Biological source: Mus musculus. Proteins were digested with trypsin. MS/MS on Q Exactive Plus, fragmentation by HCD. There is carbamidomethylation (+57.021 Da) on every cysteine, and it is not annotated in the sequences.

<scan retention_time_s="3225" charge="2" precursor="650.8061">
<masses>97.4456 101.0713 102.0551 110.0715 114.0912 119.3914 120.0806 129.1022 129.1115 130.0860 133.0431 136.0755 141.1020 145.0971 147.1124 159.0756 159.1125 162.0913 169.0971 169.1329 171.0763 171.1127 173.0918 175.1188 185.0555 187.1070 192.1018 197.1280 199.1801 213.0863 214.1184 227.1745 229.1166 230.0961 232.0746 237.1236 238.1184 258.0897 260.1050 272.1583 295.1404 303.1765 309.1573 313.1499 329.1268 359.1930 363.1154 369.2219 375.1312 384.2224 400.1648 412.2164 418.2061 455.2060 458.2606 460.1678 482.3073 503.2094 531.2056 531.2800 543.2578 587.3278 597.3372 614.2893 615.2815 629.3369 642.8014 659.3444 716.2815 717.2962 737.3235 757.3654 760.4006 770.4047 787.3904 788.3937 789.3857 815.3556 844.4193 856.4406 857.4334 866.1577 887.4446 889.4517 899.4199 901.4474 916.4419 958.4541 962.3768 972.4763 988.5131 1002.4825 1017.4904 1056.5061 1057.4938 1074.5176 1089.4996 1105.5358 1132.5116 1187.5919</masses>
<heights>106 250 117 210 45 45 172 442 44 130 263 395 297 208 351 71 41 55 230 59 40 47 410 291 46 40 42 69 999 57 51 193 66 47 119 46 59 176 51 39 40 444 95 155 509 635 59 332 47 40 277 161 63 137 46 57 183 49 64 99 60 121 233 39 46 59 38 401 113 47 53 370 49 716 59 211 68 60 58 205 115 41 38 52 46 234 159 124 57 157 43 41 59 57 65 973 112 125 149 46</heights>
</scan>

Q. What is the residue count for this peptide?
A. 12 residues in total.

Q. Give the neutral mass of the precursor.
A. 1299.598 Da. Working: subtract the proton mass 1.00728 from the m/z, then multiply by 2.

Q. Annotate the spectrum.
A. 147.1124 y1 +K, 359.1930 y3 +PD, 458.2606 y4 +V, 770.4047 y7 +PSQ, 901.4474 y8 +M, 972.4763 y9 +A, 1132.5116 y10 +C, 615.2815 y11²⁺ +P, 169.0971 b2 +AP, 329.1268 b3 +C, 400.1648 b4 +A, 531.2056 b5 +M, 129.1022 y1-H2O, 130.0860 y1-NH3, 141.1020 a2, 503.2094 a5, 295.1404 PSQ-H2O internal, 313.1499 PSQ internal, 363.1154 CAM internal, 412.2164 PSQV internal, 460.1678 PCAM internal, 101.0713 imm(Q), 133.0431 imm(C(cam))

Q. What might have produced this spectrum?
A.
* APCAMPSQVPDK (high)

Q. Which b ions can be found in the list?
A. b2, b3, b4 and b5.

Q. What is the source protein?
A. Astrotactin-1 (Astn1, Q61137), residues 1099 to 1110.

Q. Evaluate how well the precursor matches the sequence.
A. Referenced to the computed m/z of 650.8048, the error is +1.9 ppm.